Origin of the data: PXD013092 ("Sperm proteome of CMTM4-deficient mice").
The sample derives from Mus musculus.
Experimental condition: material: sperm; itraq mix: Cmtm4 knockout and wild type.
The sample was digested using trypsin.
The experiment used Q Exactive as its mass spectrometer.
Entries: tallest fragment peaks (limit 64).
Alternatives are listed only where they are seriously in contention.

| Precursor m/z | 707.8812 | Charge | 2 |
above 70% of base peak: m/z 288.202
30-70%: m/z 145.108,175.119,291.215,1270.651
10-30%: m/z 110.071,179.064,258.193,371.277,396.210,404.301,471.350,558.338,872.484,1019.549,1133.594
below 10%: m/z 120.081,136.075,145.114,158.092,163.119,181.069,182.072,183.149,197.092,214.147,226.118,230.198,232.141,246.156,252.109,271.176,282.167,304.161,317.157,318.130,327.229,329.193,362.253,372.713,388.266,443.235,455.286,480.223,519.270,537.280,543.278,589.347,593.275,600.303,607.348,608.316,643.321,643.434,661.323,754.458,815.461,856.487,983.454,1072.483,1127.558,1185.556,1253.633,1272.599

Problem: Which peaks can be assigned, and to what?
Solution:
175.12: y1 +R
288.20: y2 +I
815.46: y7
872.48: y8 +G
1019.55: y9 +F
1133.59: y10 +N
282.17: b1 +(+144.10)-H
396.21: b2 +N
543.28: b3 +F
600.30: b4 +G
1127.56: b9
158.09: y1-NH3
271.18: y2-NH3
318.13: internal TTD
110.07: immonium H
120.08: immonium F
145.11: whole tag

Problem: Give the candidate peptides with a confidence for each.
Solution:
1. (+144.10)-HNFGPITTDIR	99%

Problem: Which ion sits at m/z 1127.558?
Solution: Ion: b9. m/z: 1127.558. Corresponds to the first 9 residues (HNFGPITTD), charge 1+.